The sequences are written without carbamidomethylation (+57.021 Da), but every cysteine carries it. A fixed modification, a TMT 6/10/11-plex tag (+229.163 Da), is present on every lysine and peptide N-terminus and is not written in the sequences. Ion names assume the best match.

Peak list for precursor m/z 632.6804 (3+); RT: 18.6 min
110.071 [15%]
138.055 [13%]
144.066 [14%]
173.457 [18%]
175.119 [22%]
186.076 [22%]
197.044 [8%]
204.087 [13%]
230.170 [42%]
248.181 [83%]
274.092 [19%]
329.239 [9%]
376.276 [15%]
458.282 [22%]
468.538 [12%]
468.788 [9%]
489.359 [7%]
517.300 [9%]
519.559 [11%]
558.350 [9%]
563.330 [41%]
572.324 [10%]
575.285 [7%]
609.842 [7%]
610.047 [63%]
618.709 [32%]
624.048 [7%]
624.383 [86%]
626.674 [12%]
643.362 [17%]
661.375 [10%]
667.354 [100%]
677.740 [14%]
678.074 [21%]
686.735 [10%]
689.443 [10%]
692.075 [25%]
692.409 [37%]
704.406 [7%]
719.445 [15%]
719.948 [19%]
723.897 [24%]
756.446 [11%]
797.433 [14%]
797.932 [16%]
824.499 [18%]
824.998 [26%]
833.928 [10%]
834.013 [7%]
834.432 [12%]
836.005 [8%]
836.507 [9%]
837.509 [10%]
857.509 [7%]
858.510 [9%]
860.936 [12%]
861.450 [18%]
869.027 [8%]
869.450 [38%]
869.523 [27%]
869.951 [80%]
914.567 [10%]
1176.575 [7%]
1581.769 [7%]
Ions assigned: 175.12 is y1, 230.17 is cleaved tag, 517.30 is b5(2+), 563.33 is y4, 575.29 is b3, 609.84 is b7(2+), 626.67 is parent-H2O(3+), 661.38 is y9(2+), 667.35 is b8(2+), 723.90 is b9(2+), 797.43 is b10(2+), 797.93 is b10(2+) 13C
Ranked matches:
  SEETKGQDIFQR | very strong
Formula: C76[13C]8H136N20[15N]2O27
Error: +2.1 ppm
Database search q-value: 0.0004
Protein's organism: Homo sapiens
Order not shown by the fragments: S1-E3, T4-K5, G6-Q7

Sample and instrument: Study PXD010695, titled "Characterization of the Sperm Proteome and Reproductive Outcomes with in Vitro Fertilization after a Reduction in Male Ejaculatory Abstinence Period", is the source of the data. Sample species: Homo sapiens. Conditions of this sample: material: sperm from semen; clinical group: normal. The protein sample was treated with trypsin for digestion. Spectra were recorded on Orbitrap Fusion using HCD fragmentation.